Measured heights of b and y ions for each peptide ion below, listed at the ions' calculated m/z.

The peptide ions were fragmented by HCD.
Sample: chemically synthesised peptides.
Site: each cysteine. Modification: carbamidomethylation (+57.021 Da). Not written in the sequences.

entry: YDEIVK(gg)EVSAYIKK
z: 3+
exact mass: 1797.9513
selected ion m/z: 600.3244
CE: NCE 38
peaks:
147.113=380 y1
275.208=710 y2
279.098=990 b2
388.292=230 y3
408.140=810 b3
521.224=220 b4
551.355=300 y4
590.340=320 y9++
620.293=70 b5
622.392=270 y5
639.874=240 y10++
696.417=80 y11++
709.424=1000 y6
808.493=520 y7
818.451=60 y13++
937.535=620 y8
1179.673=360 y9
1278.742=110 y10

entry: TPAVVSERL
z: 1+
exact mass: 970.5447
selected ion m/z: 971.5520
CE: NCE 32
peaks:
270.145=662 b3
288.203=800 y2
369.213=1000 b4
468.282=662 b5
504.278=261 y4
555.314=261 b6
702.414=169 y6
840.457=738 b8

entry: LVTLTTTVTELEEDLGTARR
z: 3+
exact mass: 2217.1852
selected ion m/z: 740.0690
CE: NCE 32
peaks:
175.119=67 y1
213.160=256 b2
314.207=122 b3
337.209=22 y6++
427.292=11 b4
580.307=22 y10++
644.828=22 y11++
673.410=144 y6
695.352=89 y12++
744.886=89 y13++
788.437=22 y7
795.410=144 y14++
845.934=300 y15++
896.458=600 y16++
917.480=22 y8
953.000=233 y17++
1003.524=1000 y18++
1053.058=56 y19++

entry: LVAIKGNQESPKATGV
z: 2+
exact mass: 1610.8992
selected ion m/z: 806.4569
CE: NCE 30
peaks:
175.108=50 y2
213.160=450 b2
276.155=70 y3
284.197=1000 b3
397.281=240 b4
475.287=80 y5
572.340=490 y6
582.397=70 b6
608.320=320 y12++
633.364=40 b12++
659.372=200 y7
664.862=220 y13++
668.883=430 b13++
700.381=390 y14++
719.407=240 b14++
747.917=70 b15++
749.915=80 y15++
788.415=90 y8
824.499=80 b8
916.473=50 y9
953.541=140 b9
1030.516=60 y10
1040.573=270 b10
1087.538=590 y11
1215.633=350 y12
1328.717=50 y13
1399.754=160 y14

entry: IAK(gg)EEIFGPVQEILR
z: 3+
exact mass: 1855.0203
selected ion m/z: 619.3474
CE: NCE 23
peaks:
175.119=70 y1
185.128=120 b2
288.203=70 y2
329.698=50 y5++
343.179=10 b5++
399.721=70 b6++
401.287=70 y3
427.266=60 b3
427.758=1000 y7++
456.269=840 y8++
473.256=180 b7++
501.766=190 b8++
529.803=620 y9++
550.293=50 b9++
556.309=30 b4
586.345=130 y10++
599.827=90 b10++
650.867=20 y11++
658.388=500 y5
663.856=70 b11++
685.352=170 b5
715.388=40 y12++
728.378=50 b12++
757.457=110 y6
784.920=30 b13++
798.436=560 b6
836.457=390 y13++
841.462=20 b14++
854.509=610 y7
871.975=200 y14++
911.531=670 y8
945.504=420 b7
1002.525=460 b8
1058.599=210 y9
1198.647=40 b10

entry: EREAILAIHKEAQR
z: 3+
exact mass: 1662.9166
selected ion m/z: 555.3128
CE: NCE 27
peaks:
175.119=157 y1
286.151=24 b2
303.178=36 y2
316.180=60 y5++
356.703=24 b6++
374.215=145 y3
384.709=1000 y6++
392.222=108 b7++
415.194=24 b3
441.251=205 y7++
476.770=96 y8++
486.231=36 b4
503.257=518 y4
517.293=385 b9++
533.312=60 y9++
581.341=603 b10++
599.315=108 b5
625.372=48 y11++
631.352=832 y5
645.862=169 b11++
681.380=36 b12++
689.894=96 y12++
712.399=108 b6
745.410=96 b13++
768.411=374 y6
783.436=374 b7
881.495=48 y7
896.520=566 b8
952.532=36 y8
1033.579=36 b9

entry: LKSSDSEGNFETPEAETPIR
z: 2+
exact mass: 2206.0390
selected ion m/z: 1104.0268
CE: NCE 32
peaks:
175.119=120 y1
242.186=200 b2
329.218=90 b3
385.256=230 y3
416.250=20 b4
486.303=320 y4
531.277=210 b5
615.346=100 y5
618.309=50 b6
686.383=220 y6
747.352=150 b7
804.373=50 b8
912.479=1000 y8
918.416=110 b9
983.437=20 y18++
1013.526=460 y9
1047.485=150 y19++
1065.485=90 b10
1142.569=290 y10
1194.527=140 b11
1289.637=160 y11
1295.575=170 b12
1403.680=70 y12
1460.702=210 y13
1521.670=20 b14
1589.744=50 y14
1676.776=70 y15

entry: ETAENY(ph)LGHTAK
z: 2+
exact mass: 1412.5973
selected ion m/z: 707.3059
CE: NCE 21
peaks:
147.113=80 y1
218.150=60 y2
231.098=70 b2
302.135=70 b3
319.198=190 y3
431.177=80 b4
492.221=90 y8++
513.278=210 y5
556.742=230 y9++
592.261=1000 y10++
626.362=400 y6
642.785=310 y11++
788.250=230 b6
869.392=220 y7
901.334=80 b7
983.435=560 y8
1112.477=110 y9
1183.514=200 y10
1267.499=80 b11

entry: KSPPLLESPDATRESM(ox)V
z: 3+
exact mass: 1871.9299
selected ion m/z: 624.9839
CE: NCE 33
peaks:
118.086=280 y1
157.097=220 b3++
216.134=150 b2
265.122=150 y2
313.187=60 b3
318.708=80 b6++
352.154=60 y3
383.229=100 b7++
410.240=90 b4
426.745=50 b8++
462.708=10 y8++
481.196=10 y4
511.235=1000 y9++
523.324=870 b5
554.751=110 y10++
636.408=590 b6
696.878=10 b13++
738.345=220 y6
761.399=30 b14++
765.451=400 b7
780.882=10 y14++
804.915=60 b15++
809.382=320 y7
829.409=50 y15++
852.483=260 b8
878.433=80 b16++
924.409=330 y8
1021.462=440 y9
1064.562=30 b10
1108.494=100 y10
1237.536=30 y11